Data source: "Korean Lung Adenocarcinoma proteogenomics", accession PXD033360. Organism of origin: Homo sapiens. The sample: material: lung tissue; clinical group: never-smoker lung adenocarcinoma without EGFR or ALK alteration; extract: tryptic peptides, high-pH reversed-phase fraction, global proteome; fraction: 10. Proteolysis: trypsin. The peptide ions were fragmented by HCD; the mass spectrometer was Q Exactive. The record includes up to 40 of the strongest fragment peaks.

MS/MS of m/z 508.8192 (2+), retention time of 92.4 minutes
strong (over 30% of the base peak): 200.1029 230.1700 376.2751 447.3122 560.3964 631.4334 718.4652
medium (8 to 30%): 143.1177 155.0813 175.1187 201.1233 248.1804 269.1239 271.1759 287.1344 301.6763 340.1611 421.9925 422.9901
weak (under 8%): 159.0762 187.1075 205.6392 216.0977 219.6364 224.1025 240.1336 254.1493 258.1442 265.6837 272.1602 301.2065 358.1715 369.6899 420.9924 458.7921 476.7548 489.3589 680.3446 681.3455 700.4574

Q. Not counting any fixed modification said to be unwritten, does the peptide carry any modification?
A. Yes, it is modified: a TMT 6/10/11-plex tag on K9.

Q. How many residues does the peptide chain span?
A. Its length is 9 residues.

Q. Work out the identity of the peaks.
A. 376.2751 = y(1) +K(tmt) | 447.3122 = y(2) +A | 560.3964 = y(3) +L | 631.4334 = y(4) +A | 718.4652 = y(5) +S | 200.1029 = b(3) +AGA | 700.4574 = y(5)-H2O | 159.0762 = internal SA | 187.1075 = internal VS | 240.1336 = internal AVS-H2O | 254.1493 = internal SAL-H2O | 258.1442 = internal AVS | 272.1602 = internal SAL | 230.1700 = tag ion

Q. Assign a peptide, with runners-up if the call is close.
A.
1. AGAVSALAK(tmt) | high

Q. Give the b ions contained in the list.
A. b3.